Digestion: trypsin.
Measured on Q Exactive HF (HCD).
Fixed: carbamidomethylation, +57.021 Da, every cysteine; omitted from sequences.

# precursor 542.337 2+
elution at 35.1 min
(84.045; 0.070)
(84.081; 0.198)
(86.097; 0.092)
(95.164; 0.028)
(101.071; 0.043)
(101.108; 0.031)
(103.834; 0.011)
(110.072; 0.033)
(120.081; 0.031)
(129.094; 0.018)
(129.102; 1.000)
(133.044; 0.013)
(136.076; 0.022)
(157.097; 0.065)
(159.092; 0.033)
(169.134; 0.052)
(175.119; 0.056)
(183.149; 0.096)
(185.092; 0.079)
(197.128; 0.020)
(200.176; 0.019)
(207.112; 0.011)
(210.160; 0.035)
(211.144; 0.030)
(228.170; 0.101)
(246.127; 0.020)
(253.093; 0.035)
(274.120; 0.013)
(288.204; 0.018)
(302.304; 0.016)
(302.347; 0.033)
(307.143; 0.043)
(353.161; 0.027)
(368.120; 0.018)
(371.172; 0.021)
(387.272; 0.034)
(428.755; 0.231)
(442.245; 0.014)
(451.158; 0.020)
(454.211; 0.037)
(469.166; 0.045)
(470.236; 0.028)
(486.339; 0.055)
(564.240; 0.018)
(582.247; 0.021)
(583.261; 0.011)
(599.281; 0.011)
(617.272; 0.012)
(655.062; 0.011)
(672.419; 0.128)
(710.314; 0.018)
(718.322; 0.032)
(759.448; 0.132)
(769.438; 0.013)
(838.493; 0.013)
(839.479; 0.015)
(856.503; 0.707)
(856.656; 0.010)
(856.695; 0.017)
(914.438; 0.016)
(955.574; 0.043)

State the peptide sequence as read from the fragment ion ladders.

A neutral mass of 1082.659 Da follows from the precursor at m/z 542.337 with charge 2+.

y series, C-terminal end first, starting from the mass of water plus a proton (19.018):
y1 175.119: +156.101 = R
y2 288.204: +113.085 = L/I
y3 387.272: +99.068 = V
y4 486.339: +99.067 = V
y5 672.419: +186.080 = W
y6 759.448: +87.029 = S
y7 856.503: +97.055 = P
y8 955.574: +99.071 = V
Between the last y ion and the whole peptide (MH+): 128.09 = K

The peptide assignment is KVPSWVVLR, for which the calculated mass is 1082.660 Da. These steps cannot tell L from I.

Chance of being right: 99%
What each peak is:
84.081  K-NH3 immonium
86.097  L/I immonium
101.108  a1
157.097  internal PS-CO
159.092  W immonium
169.134  internal VP-CO
175.119  y1
185.092  internal PS
197.128  internal VP
200.176  a2
210.160  b2-H2O
211.144  b2-NH3
228.170  b2
274.120  internal SW
288.204  y2
353.161  internal PSW-H2O
371.172  internal PSW
387.272  y3
428.755  y7(2+)
470.236  internal VPSW
486.339  y4
672.419  y5
759.448  y6
838.493  y7-H2O
839.479  y7-NH3
856.503  y7
955.574  y8